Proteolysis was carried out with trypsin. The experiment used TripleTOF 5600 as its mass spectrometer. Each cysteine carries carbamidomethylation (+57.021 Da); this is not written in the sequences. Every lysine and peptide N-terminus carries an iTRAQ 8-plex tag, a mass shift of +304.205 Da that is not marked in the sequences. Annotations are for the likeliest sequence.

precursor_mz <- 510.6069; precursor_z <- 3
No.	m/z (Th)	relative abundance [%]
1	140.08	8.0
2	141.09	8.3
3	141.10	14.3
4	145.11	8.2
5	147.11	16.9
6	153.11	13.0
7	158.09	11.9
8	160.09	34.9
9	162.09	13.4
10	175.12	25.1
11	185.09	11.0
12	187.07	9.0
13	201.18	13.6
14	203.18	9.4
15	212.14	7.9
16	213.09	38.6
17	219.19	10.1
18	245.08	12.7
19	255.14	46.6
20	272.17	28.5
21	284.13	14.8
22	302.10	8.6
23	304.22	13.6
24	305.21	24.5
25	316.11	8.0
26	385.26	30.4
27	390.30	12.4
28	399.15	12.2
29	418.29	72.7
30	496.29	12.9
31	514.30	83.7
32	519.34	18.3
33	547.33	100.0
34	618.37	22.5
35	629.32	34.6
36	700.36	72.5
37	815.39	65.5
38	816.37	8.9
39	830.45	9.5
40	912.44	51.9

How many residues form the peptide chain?
11 amino acid residues.

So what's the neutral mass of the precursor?
It is 1528.799 Da, since (m/z − 1.00728) × 3 gives that value.

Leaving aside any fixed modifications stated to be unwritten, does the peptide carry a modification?
None.

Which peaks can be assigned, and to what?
{"y1 +R": 175.12, "y2 +P": 272.17, "y3 +L": 385.26, "y4 +E": 514.30, "y5 +D": 629.32, "y6 +A": 700.36, "y7 +D": 815.39, "y8 +P": 912.44, "b1 +L": 418.29, "b2 +E": 547.33, "b3 +A": 618.37, "b5 +PD": 830.45, "y1-17": 158.09, "y2-17": 255.14, "y4-18": 496.29, "a1": 390.30, "a2": 519.34, "int. PD-28": 185.09, "int. DA": 187.07, "int. PD": 213.09, "int. DE": 245.08, "int. APD": 284.13, "int. DAD": 302.10, "int. ADE": 316.11, "int. PDAD": 399.15, "cleaved tag": 305.21}

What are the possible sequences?
LEAPDADELPR
Est. probability: 99%

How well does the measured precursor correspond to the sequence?
With a calculated m/z of 510.6086, the error comes to -3.3 ppm.

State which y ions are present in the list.
y1, y2, y3, y4, y5, y6, y7 and y8.

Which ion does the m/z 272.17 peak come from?
The ion at m/z 272.17 is y2, corresponding to the last 2 residues (PR), charge 1+.